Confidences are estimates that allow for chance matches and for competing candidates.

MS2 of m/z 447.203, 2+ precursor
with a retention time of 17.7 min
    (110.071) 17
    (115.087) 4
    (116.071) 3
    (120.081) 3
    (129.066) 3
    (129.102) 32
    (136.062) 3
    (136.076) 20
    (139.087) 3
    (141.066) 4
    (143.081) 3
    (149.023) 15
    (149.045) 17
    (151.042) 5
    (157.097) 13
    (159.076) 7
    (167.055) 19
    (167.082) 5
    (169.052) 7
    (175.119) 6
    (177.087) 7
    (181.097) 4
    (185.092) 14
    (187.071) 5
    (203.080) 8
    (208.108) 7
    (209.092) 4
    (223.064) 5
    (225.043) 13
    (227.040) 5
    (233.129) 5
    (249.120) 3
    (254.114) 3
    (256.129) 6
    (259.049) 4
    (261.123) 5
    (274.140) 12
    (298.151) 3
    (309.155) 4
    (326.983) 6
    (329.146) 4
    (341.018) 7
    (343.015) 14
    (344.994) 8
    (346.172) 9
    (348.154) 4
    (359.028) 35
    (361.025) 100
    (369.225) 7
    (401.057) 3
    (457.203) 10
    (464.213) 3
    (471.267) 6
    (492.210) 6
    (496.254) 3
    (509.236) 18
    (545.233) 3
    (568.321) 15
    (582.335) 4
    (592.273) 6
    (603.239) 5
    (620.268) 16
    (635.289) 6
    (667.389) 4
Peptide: YPSSGQPSA
Confidence in the match: 0.99
Modified residues: none
Elemental formula: C38H56N10O15
Monoisotopic mass: 892.3927 Da
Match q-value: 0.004
Source protein: Galectin-3 (LGALS3, P17931)
Protein positions: 89-97
Residues whose order the peaks leave open: Y1-P2, S4-G5, S8-A9
Ions assigned: 177.087 -> y2 | 274.140 -> y3 | 261.123 -> b2 | 348.154 -> b3 | 492.210 -> b5 | 620.268 -> b6 | 159.076 -> y2-H2O | 256.129 -> y3-H2O | 603.239 -> b6-NH3 | 233.129 -> a2 | 464.213 -> a5 | 592.273 -> a6 | 136.076 -> imm Y

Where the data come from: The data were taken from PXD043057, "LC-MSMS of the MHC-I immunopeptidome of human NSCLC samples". Sample source (organism): Homo sapiens. Conditions of this sample: material: lung tumor tissue; clinical group: non-small cell lung carcinoma; extract: MHC class I immunoprecipitation (W6/32), eluted peptides. The samples were not digested with a protease. Acquisition instrument: orbitrap.